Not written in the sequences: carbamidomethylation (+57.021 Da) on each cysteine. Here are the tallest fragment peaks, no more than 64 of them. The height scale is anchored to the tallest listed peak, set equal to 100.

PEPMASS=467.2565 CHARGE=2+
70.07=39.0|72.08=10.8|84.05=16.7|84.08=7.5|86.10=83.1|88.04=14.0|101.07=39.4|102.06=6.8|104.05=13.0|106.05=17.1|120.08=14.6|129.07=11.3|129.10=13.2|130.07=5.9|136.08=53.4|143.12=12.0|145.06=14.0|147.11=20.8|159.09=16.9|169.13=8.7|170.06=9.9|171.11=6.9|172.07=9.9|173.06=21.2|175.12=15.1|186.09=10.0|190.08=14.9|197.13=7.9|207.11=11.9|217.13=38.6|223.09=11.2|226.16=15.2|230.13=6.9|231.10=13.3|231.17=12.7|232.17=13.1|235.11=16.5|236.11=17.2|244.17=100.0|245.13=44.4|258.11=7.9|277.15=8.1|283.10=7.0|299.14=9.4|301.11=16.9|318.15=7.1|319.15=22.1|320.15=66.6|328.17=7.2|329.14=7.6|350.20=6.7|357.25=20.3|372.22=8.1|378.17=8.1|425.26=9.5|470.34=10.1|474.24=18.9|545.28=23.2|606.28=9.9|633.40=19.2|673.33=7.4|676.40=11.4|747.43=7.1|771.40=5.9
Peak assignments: y1 (147.11), y2 (244.17), y3 (357.25), y4 (470.34), y5 (633.40), b2 (173.06), b3 (301.11), y1-H2O (129.10), y2-H2O (226.16), b3-H2O (283.10), a1 (88.04), a2 (145.06), immonium P (70.07), immonium Q-NH3 (84.05), immonium K-NH3 (84.08), immonium L/I (86.10), immonium Q (101.07), immonium Y (136.08)
Ranking:
  DGQYLLPK (high, 99%)
PTMs: none | Formula: C43H68N10O13 | Calculated mass: 932.4967 Da | Protein: 6-phosphogluconate dehydrogenase, decarboxylating (PSYICH_LOCUS13550, A0A9P0D8A9) | Residues: 245-252 | Organism: Psylliodes chrysocephalus | Measured neutral mass: 932.498 Da

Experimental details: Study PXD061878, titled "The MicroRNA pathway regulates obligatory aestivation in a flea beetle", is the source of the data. The origin of the sample is Psylliodes chrysocephalus. Recorded for this sample: material: whole body, adult females (pool of 4). The proteins were cleaved with trypsin. Measured on Q Exactive (HCD).